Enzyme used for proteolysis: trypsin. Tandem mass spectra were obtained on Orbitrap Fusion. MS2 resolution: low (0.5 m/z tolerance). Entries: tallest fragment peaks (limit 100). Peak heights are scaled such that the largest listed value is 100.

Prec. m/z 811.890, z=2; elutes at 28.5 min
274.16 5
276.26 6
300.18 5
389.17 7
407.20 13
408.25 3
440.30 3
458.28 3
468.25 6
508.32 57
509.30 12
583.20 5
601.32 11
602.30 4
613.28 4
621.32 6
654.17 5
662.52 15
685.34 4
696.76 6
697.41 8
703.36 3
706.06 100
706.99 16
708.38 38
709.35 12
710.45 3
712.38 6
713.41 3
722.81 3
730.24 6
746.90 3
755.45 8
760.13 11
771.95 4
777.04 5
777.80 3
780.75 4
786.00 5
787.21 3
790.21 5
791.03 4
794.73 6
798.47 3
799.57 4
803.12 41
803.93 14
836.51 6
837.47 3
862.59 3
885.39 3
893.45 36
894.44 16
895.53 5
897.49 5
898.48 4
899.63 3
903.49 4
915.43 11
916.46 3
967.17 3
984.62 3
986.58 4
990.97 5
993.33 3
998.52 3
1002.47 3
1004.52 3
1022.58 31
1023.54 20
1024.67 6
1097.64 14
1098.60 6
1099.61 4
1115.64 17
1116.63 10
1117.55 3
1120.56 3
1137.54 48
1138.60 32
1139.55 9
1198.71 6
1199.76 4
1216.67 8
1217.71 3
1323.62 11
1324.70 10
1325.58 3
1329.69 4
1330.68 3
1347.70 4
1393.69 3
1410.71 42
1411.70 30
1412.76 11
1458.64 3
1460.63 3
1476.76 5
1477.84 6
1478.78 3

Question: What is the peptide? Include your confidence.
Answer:
1. LVSWDEGQSITMEK [0.99]

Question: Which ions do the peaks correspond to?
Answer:
y2	276.26
y3	407.20
y4	508.32
y5	621.32
y6	708.38
y7	836.51
y8	893.45
y9	1022.58
y10	1137.54
y11	1323.62
y11²⁺	662.52
y12	1410.71
y12²⁺	706.06
y13²⁺	755.45
b3	300.18
b5	601.32
b8	915.43
b9	1002.47
b10	1115.64
b11	1216.67
b12	1347.70
b13	1476.76
y3-H2O	389.17
y9-H2O	1004.52
y10-NH3	1120.56
y12-NH3	1393.69
b4-H2O	468.25
b6-H2O	712.38
b8-H2O	897.49
b10-H2O	1097.64
b12-H2O	1329.69
b13-H2O	1458.64
a4	458.28
precursor-H2O²⁺	803.12
y3+i	408.25
y4+i	509.30
b5+i	602.30
y6+i	709.35
b6-H2O+i	713.41
y7+i	837.47
y8+i	894.44
b8+i	916.46
y9+i	1023.54
b10+i	1116.63
y10+i	1138.60
b11+i	1217.71
y11+i	1324.70
y12+i	1411.70

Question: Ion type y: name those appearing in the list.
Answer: y2, y3, y4, y5, y6, y7, y8, y9, y10, y11, y12 and y13.

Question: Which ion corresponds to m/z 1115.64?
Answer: m/z 1115.64 is due to b10, that is, the first 10 residues (LVSWDEGQSI), charge 1+.

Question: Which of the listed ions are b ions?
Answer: b3, b5, b8, b9, b10, b11, b12 and b13.